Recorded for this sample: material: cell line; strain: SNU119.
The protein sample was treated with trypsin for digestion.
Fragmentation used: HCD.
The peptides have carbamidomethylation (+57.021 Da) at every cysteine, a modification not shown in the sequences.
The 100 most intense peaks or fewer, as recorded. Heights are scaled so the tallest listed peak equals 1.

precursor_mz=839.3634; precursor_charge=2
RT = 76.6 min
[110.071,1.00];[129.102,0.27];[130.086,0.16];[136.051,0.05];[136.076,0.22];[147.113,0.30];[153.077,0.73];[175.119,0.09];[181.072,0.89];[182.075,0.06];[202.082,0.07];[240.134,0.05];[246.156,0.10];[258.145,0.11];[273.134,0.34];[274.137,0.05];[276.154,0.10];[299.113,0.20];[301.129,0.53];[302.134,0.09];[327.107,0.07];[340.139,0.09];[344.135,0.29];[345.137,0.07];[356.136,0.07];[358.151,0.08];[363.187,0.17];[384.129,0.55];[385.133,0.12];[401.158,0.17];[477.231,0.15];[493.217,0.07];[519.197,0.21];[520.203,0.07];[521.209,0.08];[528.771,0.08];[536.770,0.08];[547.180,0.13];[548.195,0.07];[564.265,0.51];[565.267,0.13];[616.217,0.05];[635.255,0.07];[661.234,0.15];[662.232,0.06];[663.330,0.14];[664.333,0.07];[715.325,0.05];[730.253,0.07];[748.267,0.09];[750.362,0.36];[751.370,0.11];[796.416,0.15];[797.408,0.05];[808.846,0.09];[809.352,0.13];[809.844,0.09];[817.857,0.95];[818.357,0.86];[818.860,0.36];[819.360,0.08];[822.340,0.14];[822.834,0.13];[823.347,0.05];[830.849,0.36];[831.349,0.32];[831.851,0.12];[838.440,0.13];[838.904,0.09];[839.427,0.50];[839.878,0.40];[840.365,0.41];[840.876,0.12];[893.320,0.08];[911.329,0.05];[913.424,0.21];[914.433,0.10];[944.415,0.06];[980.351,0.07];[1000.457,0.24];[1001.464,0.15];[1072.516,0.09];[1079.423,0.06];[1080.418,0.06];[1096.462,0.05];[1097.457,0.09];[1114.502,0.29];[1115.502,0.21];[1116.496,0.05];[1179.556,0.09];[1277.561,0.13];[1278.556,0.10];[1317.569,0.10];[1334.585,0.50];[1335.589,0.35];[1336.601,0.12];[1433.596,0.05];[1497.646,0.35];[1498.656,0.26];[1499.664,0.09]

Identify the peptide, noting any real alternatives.
[Carbamyl]-HYGYNSYSVSNSEK, probability 99%

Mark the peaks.
147.11 = y1, 276.15 = y2, 363.19 = y3, 477.23 = y4, 564.27 = y5, 663.33 = y6, 750.36 = y7, 913.42 = y8, 1000.46 = y9, 1114.50 = y10, 1277.56 = y11, 1334.59 = y12, 1497.65 = y13, 181.07 = b1, 344.14 = b2, 401.16 = b3, 129.10 = y1-H2O, 130.09 = y1-NH3, 258.15 = y2-H2O, 1317.57 = y12-NH3, 661.23 = b5-NH3, 748.27 = b6-NH3, 911.33 = b7-NH3, 153.08 = a1, 830.85 = prec-NH3^2, 202.08 = internal NS, 274.14 = internal SVS, 110.07 = Imm-H, 136.08 = Imm-Y, 182.08 = b1+i, 345.14 = b2+i, 565.27 = y5+i, 662.23 = b5-NH3+i, 664.33 = y6+i, 751.37 = y7+i, 831.35 = prec-NH3^2+i, 831.85 = prec-NH3^2+2i, 914.43 = y8+i, 1001.46 = y9+i, 1115.50 = y10+i, 1116.50 = y10+2i, 1278.56 = y11+i, 1335.59 = y12+i, 1336.60 = y12+2i, 1498.66 = y13+i, 1499.66 = y13+2i

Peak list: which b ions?
b1, b2 and b3.

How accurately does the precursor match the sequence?
The mass error is +3.3 ppm, as the calculated m/z is 839.3606.

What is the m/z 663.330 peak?
Ion: y6. m/z: 663.330. Corresponds to the last 6 residues (VSNSEK), charge 1+.

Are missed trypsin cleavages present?
No, none.